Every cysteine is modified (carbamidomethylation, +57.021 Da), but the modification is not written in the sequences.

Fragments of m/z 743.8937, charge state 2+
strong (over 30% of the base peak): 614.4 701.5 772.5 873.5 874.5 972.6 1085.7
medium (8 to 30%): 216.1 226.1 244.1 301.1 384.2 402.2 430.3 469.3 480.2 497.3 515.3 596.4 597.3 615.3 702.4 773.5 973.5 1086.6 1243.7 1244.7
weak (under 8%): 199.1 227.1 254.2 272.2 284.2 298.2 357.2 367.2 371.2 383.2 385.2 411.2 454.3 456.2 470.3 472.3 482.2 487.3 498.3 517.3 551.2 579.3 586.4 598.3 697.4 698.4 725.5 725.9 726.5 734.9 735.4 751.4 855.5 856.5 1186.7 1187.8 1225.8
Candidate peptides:
1. NEGTLVTASPSPSVK [very strong, 99%]
Modifications: none; Formula: C63H107N17O24; Calculated monoisotopic mass: 1485.7675 Da; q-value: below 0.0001; Taxon: Nitrosopumilus maritimus; Precursor neutral mass: 1485.773 Da; Residues the ladder does not order: N1-E2, S9-P10, P12-K15
Assigned peaks: 216.1 is a2, 226.1 is b2-H2O, 244.1 is b2, 284.2 is b3-NH3, 301.1 is b3, 384.2 is b4-H2O, 402.2 is b4, 430.3 is y4, 487.3 is a5, 497.3 is b5-H2O, 515.3 is b5, 517.3 is y5, 586.4 is a6, 596.4 is b6-H2O or y6-H2O, 597.3 is b6-NH3, 598.3 is b6-NH3 isotope, 614.4 is y6 or b6, 697.4 is b7-H2O, 701.5 is y7, 702.4 is y7 isotope, 772.5 is y8, 773.5 is y8 isotope, 873.5 is y9, 874.5 is y9 isotope, 972.6 is y10, 973.5 is y10 isotope, 1085.7 is y11, 1086.6 is y11 isotope, 1186.7 is y12, 1187.8 is y12 isotope, 1225.8 is y13-H2O, 1243.7 is y13, 1244.7 is y13 isotope

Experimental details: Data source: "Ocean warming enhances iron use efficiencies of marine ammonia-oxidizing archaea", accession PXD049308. Origin (species): Nitrosopumilus maritimus SCM1. The sample: strain: SCM1; material: whole cells; medium: trace metal clean medium with 1 mM ammonia. Cleaved with trypsin. The experiment used Orbitrap Fusion as its mass spectrometer. Fragment m/z values are accurate only to about 0.5.